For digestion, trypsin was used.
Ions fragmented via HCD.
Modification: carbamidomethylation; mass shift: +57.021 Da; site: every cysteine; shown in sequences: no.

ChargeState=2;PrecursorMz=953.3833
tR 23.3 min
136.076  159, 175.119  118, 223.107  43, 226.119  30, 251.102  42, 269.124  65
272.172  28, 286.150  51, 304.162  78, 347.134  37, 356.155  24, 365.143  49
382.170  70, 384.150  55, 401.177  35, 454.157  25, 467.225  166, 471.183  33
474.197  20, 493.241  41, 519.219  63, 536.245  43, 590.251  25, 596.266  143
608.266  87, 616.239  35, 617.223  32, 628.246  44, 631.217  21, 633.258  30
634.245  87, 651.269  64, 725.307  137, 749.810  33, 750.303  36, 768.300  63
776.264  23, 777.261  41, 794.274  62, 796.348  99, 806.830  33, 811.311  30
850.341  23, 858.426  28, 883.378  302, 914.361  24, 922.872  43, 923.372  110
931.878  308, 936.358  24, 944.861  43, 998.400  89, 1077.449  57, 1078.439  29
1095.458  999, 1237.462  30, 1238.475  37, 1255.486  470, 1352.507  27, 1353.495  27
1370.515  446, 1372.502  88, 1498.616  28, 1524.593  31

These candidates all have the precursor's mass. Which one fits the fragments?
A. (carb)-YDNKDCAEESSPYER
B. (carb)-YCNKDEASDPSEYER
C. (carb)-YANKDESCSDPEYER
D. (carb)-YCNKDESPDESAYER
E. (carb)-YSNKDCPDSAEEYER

The peptide is (carb)-YSNKDCPDSAEEYER (E). Tally of matched b and y ions: 4 for A, 5 for B, 5 for C, 4 for D and 19 for E.

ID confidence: secure, 99%
Matched peaks: 175.119 (y_1), 304.162 (y_2), 467.225 (y_3), 596.266 (y_4), 725.307 (y_5), 796.348 (y_6), 883.378 (y_7), 998.400 (y_8), 1095.458 (y_9), 1255.486 (y_10), 628.246 (y_10++), 1370.515 (y_11), 1498.616 (y_12), 749.810 (y_12++), 806.830 (y_13++), 850.341 (y_14++), 536.245 (b_4), 651.269 (b_5), 811.311 (b_6), 286.150 (y_2-H2O), 1077.449 (y_9-H2O), 1078.439 (y_9-NH3), 1237.462 (y_10-H2O), 1238.475 (y_10-NH3), 1352.507 (y_11-H2O), 1353.495 (y_11-NH3), 519.219 (b_4-NH3), 633.258 (b_5-H2O), 634.245 (b_5-NH3), 794.274 (b_6-NH3), 944.861 (precursor-NH3++), 136.076 (immonium Y)